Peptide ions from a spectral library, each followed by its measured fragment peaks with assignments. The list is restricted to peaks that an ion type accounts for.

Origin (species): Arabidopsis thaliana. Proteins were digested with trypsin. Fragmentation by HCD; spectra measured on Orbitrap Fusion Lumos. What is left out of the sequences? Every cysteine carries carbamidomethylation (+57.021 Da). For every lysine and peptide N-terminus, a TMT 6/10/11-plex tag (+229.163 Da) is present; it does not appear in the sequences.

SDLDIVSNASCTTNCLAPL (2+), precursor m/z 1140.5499
mz 133.043, intensity 7, label Imm-C(cam)
mz 229.155, intensity 100, label y(2)
mz 230.170, intensity 31, label cleaved tag
mz 246.127, intensity 6, label int. CL-CO
mz 274.122, intensity 8, label int. CL
mz 275.081, intensity 13, label int. NC
mz 300.192, intensity 6, label y(3)
mz 345.159, intensity 5, label int. CLA
mz 388.166, intensity 6, label int. NCL
mz 432.230, intensity 19, label b(2)
mz 545.315, intensity 10, label b(3)
mz 660.341, intensity 89, label b(4)
mz 745.431, intensity 9, label a(5)
mz 773.425, intensity 77, label b(5)
mz 844.496, intensity 7, label a(6)
mz 872.493, intensity 82, label b(6)
mz 941.516, intensity 14, label b(7)-H2O
mz 959.526, intensity 24, label b(7)
mz 1055.556, intensity 13, label b(8)-H2O
mz 1073.567, intensity 33, label b(8)
mz 1144.604, intensity 40, label b(9)
mz 1213.626, intensity 9, label b(10)-H2O
mz 1231.635, intensity 22, label b(10)
mz 1363.669, intensity 6, label a(11)
mz 1373.647, intensity 12, label b(11)-H2O
mz 1391.670, intensity 8, label b(11)
How sure: fairly confident